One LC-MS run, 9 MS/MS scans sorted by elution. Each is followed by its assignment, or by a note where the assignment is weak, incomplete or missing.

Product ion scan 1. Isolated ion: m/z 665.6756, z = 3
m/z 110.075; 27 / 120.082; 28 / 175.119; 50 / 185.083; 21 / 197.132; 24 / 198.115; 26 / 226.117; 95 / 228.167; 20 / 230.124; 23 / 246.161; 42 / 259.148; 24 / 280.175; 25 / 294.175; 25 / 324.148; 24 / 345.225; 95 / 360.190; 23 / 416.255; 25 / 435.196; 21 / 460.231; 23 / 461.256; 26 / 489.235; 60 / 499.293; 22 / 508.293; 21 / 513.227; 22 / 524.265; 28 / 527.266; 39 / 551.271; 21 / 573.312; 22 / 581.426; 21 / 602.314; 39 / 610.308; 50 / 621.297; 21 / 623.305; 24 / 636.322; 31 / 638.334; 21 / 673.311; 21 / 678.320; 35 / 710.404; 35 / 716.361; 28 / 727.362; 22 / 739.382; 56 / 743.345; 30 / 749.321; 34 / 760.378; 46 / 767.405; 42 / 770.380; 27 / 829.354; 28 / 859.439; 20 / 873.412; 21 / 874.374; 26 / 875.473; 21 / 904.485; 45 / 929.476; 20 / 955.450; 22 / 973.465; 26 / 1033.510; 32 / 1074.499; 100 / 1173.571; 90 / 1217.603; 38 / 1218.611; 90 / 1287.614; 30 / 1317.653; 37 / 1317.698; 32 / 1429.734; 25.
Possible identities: {"[+144.1021]-TVWEALSAALMADM[+15.9949]VAR": 0.30, "[+144.1021]-TVWEALSAALM[+15.9949]ADMVAR": 0.20}
Same sequence; the site is what is uncertain.
Peaks accounted for under the best match: b2 (345.23); y1 (175.12); y13-H2O (1317.65); y6 (678.32); b11 (1317.70)

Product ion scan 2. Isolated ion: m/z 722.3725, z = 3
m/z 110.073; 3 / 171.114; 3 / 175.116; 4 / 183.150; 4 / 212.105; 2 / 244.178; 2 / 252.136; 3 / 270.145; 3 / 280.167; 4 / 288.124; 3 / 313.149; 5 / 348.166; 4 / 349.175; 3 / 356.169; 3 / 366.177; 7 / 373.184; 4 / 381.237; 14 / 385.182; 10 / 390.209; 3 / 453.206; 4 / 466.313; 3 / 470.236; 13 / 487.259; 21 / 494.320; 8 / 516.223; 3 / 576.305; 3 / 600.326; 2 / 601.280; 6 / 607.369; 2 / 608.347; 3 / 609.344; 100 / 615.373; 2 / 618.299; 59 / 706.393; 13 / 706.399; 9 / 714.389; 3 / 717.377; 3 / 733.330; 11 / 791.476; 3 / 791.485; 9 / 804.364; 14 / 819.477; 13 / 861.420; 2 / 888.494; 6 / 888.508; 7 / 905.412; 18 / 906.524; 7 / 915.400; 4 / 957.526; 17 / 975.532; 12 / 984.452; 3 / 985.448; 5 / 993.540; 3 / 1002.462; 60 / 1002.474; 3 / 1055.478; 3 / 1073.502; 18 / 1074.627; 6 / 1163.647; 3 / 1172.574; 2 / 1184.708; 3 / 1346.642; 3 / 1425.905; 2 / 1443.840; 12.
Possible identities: {"[+144.1021]-VHLDPISSVAPTADMPNTR": 0.99}
Formula: C90[13C]3H153N26[15N]O30S
Protein: Amino acid-binding protein (DN052_06045, A0A2W1KTL7)
Peaks accounted for: b4 (609.34); y9 (1002.46); y5 (618.30); y4 (487.26); y10 (1073.50); y8 (905.41); b2 (381.24); y7 (804.36); b6 (819.48); y4-NH3 (470.24); b8-H2O (975.53); y6 (733.33); b5 (706.40); a6 (791.49); b3 (494.32); b7 (906.52); HLD internal (366.18); b7-H2O (888.51); y5-NH3 (601.28); y9-NH3 (985.45); PNT internal (313.15); y8 2+ (453.21); y3-NH3 (373.18); y1 (175.12); APT internal (270.15); y3 (390.21); b10 (1163.65); b8 (993.54); imm(H) (110.07); APT-H2O internal (252.14); VA internal (171.11); y10-H2O (1055.48); y13 (1346.64); y9-H2O (984.45); b1 (244.18); y11 (1172.57); PN internal (212.11)

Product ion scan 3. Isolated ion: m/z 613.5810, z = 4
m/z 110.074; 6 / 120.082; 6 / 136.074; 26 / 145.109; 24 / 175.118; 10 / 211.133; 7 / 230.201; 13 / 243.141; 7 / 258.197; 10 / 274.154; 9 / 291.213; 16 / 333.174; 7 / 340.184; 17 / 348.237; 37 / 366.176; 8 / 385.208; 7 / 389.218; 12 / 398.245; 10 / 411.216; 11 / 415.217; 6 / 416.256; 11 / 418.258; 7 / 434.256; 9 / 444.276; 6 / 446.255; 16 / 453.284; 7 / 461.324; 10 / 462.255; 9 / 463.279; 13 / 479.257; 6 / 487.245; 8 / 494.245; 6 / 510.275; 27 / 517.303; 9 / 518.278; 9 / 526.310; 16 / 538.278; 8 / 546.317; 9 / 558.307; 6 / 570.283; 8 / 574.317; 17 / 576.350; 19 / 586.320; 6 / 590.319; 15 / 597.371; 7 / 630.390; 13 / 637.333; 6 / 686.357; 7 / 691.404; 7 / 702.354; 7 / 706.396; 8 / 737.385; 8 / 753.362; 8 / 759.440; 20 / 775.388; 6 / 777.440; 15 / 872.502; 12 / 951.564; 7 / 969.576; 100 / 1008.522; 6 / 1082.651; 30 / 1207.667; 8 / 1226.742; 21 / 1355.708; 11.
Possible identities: {"[+144.1021]-MGIQYETLFNM[+15.9949]K[+144.1021]EVDGK[+144.1021]": 0.90}
Formula: C100[13C]9H175N24[15N]3O32S2
Protein: NAD(P)/FAD-dependent oxidoreductase (DN052_09350, A0A2W1K2S0)
Peaks accounted for: y2 (348.24); imm(Y) (136.07); cleaved tag (145.11); b4 (574.32); b3 (446.26); y1 (291.21); a4 (546.32); b5 (737.39); a3 (418.26); b2 (333.17); y9 2+ (686.36); imm(F) (120.08)

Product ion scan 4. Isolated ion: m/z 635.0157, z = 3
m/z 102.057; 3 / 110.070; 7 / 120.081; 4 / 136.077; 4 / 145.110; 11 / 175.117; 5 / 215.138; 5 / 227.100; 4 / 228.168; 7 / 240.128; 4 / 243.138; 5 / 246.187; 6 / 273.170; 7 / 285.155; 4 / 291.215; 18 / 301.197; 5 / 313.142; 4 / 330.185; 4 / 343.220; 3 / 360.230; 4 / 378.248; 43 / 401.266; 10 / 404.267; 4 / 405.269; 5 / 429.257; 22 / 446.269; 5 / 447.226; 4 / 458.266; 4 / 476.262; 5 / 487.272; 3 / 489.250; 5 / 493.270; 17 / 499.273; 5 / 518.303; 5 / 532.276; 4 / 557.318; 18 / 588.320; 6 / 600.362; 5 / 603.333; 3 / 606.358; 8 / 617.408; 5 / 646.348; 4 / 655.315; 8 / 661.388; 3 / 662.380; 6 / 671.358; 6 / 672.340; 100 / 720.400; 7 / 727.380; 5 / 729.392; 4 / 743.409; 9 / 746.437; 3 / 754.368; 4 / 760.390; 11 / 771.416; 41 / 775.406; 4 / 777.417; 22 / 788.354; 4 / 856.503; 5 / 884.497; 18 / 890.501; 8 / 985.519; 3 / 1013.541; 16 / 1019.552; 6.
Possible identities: {"[+144.1021]-QGVQDVLELGNLDSK[+144.1021]": 0.99}
Formula: C76[13C]6H139N21[15N]2O28
Protein: GDP-mannose 4,6-dehydratase (gmd, A0A2W1KM14)
Peaks accounted for: b5 (672.34); y2 (378.25); b6 (771.42); y6 (777.42); b3 (429.26); b4 (557.32); y1 (291.22); b7 (884.50); y3 (493.27); b8 (1013.54); cleaved tag (145.11); y6-NH3 (760.39); a3 (401.27); y4 (606.36); y7 (890.50); b5-NH3 (655.32); y5 (720.40); b1 (273.17); y8 (1019.55); a7 (856.50); b2 (330.19); GVQ internal (285.16); y2-H2O (360.23); y12-NH3 2+ (729.39)

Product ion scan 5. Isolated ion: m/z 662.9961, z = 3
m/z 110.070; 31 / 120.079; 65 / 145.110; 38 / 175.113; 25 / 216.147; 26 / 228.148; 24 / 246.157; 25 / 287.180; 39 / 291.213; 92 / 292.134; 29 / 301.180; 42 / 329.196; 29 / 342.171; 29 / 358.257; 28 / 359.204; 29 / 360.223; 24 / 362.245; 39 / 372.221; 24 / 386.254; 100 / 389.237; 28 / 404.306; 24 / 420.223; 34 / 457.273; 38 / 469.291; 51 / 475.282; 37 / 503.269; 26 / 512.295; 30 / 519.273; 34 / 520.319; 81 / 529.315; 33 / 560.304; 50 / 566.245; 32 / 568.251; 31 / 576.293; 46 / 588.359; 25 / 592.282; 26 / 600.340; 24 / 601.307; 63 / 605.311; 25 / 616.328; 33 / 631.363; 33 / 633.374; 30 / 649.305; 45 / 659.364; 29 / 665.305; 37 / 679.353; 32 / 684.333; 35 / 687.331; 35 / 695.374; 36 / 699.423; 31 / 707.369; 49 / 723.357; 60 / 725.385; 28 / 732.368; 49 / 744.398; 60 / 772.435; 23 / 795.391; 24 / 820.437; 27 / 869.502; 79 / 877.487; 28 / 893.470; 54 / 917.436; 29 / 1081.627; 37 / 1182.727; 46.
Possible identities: {"[+144.1021]-M[+15.9949]QVGFIGLGQM[+15.9949]GSGMAAR": 0.55, "[+144.1021]-M[+15.9949]QVGFIGLGQMGSGM[+15.9949]AAR": 0.30}
Same sequence; the site is what is uncertain.
Protein: NAD(P)-dependent oxidoreductase (DN052_07925, A0A2W1KPB3)
Peaks accounted for under the best match: imm(F) (120.08); b5 (723.36); b7 (893.47); b4 (576.29); y7 (649.31); cleaved tag (145.11); b3 (519.27); b4-CH4SO (512.30); b5-CH4SO (659.36); y6 (592.28); y2 (246.16)

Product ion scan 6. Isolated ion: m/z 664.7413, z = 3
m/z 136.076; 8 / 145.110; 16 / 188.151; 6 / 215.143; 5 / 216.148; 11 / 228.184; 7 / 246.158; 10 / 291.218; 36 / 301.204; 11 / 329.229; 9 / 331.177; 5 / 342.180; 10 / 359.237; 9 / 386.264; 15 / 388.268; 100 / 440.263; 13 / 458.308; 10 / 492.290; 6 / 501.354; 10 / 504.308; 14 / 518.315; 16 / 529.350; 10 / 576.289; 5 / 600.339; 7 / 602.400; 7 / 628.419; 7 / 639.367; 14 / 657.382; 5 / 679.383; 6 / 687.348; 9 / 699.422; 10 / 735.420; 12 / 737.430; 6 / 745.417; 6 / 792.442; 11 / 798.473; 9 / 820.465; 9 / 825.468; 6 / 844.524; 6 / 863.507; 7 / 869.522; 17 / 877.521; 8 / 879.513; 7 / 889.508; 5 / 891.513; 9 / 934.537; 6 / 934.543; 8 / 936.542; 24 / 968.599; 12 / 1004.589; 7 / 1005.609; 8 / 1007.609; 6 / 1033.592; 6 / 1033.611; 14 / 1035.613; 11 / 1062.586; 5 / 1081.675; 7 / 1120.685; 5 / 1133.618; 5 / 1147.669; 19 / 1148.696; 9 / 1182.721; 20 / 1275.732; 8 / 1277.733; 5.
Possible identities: {"[+144.1021]-AIYK[+144.1021]DGVLELTLPK[+144.1021]": 0.99}
Formula: C85[13C]9H158N19[15N]3O24
Protein: Hsp20/alpha crystallin family protein (DN052_07935, A0A2W1KFQ7)
Peaks accounted for: y2 (388.27); y1 (291.22); b6 (936.54); cleaved tag (145.11); b7 2+ (518.32); b9 2+ (639.37); b5 2+ (440.26); b1 (216.15); b7 (1035.61); y3 (501.35); b8 (1148.70); b2 (329.23); imm(Y) (136.08); y4 (602.40); b5 (879.51); a1 (188.15); a7 (1007.61); b11-H2O 2+ (737.43); b3 (492.29); y6 (844.52); b9 (1277.73)

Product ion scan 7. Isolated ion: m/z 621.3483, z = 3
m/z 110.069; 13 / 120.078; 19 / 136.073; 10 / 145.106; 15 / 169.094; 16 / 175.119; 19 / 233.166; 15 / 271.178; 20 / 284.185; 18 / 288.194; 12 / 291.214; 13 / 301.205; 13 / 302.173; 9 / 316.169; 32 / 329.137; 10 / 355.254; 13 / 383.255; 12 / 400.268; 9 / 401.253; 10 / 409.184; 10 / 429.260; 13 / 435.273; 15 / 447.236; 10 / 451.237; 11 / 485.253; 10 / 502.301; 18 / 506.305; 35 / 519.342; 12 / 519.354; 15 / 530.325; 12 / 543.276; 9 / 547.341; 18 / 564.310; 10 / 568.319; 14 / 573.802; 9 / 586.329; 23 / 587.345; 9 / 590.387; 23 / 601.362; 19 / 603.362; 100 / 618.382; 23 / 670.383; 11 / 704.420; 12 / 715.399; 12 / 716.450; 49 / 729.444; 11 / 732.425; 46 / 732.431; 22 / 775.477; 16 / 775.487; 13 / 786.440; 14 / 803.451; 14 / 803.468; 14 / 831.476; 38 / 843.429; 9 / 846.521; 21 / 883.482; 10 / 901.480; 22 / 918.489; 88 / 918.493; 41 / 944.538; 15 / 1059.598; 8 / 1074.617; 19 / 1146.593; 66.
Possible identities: {"[+144.1021]-RVFANADIDIPAFIR": 0.99}
Formula: C83[13C]3H136N23[15N]O22
Protein: Phosphoenolpyruvate carboxylase (ppc, A0A2W1K3S2)
Peaks accounted for: y5 (603.36); b9 (1146.59); y6 (716.45); b5 (732.43); b7 (918.49); y7 (831.48); y4 (506.31); a4 (590.39); y5-NH3 (586.33); b4 (618.38); b7-NH3 (901.48); y2-NH3 (271.18); b4-NH3 (601.36); y1 (175.12); imm(F) (120.08); b3 (547.34); a3 (519.35); y8 (944.54); y3 (435.27); b6-NH3 (786.44); b6 (803.47); b1 (301.21); b2-NH3 (383.26); b5-NH3 (715.40); b3-NH3 (530.33); b7-NH3 2+ (451.24); b9 2+ (573.80); y9 (1059.60)

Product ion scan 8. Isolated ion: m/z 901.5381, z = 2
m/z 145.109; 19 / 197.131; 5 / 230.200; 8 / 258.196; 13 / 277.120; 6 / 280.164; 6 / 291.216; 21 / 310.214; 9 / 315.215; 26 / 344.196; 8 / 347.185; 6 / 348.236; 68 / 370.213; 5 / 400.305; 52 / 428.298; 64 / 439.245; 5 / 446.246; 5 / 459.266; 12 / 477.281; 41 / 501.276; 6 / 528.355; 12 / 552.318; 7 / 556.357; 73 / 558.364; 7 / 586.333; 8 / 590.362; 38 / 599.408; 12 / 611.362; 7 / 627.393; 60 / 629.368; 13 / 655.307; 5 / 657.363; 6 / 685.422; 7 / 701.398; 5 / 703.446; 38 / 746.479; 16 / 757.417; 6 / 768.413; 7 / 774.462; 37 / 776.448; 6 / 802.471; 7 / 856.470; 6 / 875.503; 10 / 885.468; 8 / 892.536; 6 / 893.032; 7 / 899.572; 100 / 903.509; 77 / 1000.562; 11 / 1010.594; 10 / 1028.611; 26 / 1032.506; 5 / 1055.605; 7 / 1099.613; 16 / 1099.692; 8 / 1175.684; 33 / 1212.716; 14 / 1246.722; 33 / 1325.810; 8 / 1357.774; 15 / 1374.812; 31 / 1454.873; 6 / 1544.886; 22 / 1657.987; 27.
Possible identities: {"[+144.1021]-LGIQAFEPVLIEGK[+144.1021]": 0.99}
Formula: C79[13C]6H140N18[15N]2O22
Protein: DNA-directed RNA polymerase subunit beta' (rpoC, B7J461)
Peaks accounted for: y7 (899.57); b7 (903.51); b4 (556.36); y2 (348.24); b3 (428.30); b5 (627.39); a3 (400.31); y3 (477.28); y4 (590.36); y5 (703.45); b6 (774.46); y10 (1246.72); y9 (1175.68); b2 (315.22); y8 (1028.61); y13 (1544.89); y1 (291.22); cleaved tag (145.11); b9 (1099.61); y11-NH3 (1357.77); b10 (1212.72); b1 (258.20); y3-H2O (459.27); b8 (1000.56); y8-H2O (1010.59); PVL internal (310.21); a1 (230.20); b11 (1325.81); parent-NH3 2+ (893.03); FE internal (277.12); parent-H2O 2+ (892.54); PV internal (197.13)

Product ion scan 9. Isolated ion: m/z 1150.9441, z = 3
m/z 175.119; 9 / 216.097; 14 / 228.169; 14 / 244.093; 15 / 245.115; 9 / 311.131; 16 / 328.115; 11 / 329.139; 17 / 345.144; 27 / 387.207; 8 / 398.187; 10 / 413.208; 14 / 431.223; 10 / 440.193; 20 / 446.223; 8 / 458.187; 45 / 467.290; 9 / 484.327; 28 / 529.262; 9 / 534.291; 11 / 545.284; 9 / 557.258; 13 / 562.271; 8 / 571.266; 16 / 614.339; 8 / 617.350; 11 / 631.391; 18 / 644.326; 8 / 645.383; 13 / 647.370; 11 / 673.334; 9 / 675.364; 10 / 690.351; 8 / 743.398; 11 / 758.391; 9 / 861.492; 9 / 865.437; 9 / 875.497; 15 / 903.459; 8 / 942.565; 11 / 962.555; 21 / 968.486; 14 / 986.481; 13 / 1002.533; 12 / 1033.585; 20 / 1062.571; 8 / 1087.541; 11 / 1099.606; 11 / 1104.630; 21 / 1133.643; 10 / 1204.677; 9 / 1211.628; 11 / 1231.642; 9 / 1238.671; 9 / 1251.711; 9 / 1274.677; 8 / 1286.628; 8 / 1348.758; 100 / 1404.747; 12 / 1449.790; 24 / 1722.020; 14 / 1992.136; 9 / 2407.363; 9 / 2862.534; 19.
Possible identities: {"[+42.0106]-ATNEIQESALNNMGVDK[+144.1021]TPFAASMLFPLVR": 0.90}
Formula: C149[13C]3H244N39[15N]O47S2
Protein: Cytochrome C oxidase subunit I (DN052_11955, A0A2W1K3R5)
Peaks accounted for: y12 (1348.76); b4 (458.19); y4 (484.33); y13 (1449.79); y8 (962.56); y10 (1104.63); y9 (1033.59); y5 (631.39); b3-H2O (311.13); b5 (571.27); NE internal (244.09); TN internal (216.10); y14 (1722.02); y11-H2O 2+ (617.35); y4-NH3 (467.29); y1 (175.12); y11 (1251.71); y14 2+ (861.49); y18 2+ (1062.57)

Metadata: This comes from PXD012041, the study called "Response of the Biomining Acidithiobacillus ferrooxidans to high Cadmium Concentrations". Origin (species): Acidithiobacillus ferrooxidans ATCC 53993. Sample conditions: strain: ATCC 53993; material: cells; itraq mix: control (114), adapted to 100 mM CdSO4 (115), 60 min shock in 75 mM CdSO4 (116). Protease: trypsin. The mass spectrometer used for acquisition was TripleTOF 5600.